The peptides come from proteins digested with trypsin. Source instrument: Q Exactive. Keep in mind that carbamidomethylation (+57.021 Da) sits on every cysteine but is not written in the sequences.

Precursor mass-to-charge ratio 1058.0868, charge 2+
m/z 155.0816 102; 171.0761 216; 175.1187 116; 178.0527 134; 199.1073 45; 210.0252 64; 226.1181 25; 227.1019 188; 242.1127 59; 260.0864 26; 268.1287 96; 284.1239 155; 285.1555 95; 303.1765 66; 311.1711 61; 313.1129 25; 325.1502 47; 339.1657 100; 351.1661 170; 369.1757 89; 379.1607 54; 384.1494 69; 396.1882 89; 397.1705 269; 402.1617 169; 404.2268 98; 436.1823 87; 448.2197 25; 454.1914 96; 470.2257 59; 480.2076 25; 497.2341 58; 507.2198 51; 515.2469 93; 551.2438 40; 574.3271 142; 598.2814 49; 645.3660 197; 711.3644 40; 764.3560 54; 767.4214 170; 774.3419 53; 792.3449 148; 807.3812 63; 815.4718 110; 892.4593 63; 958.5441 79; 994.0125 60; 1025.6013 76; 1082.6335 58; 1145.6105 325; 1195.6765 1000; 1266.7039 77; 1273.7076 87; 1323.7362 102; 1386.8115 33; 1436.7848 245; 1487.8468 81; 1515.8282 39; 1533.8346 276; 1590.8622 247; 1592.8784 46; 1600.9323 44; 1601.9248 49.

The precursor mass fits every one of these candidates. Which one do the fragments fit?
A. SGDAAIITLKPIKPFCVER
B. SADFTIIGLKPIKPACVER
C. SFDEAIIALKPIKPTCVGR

A, which is SGDAAIITLKPIKPFCVER. b and y ions with a match: 10 for A, 1 for B and 1 for C.

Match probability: 0.99
Peaks accounted for: 175.1187 is y1 +R; 807.3812 is y6; 1145.6105 is y9 +PIK; 1273.7076 is y10 +K; 1386.8115 is y11 +L; 1487.8468 is y12 +T; 1600.9323 is y13 +I; 260.0864 is b3 +SGD; 402.1617 is b5 +AA; 515.2469 is b6 +I; 313.1129 is b4-H2O; 384.1494 is b5-H2O; 497.2341 is b6-H2O; 711.3644 is b8-H2O; 1601.9248 is y13 M+1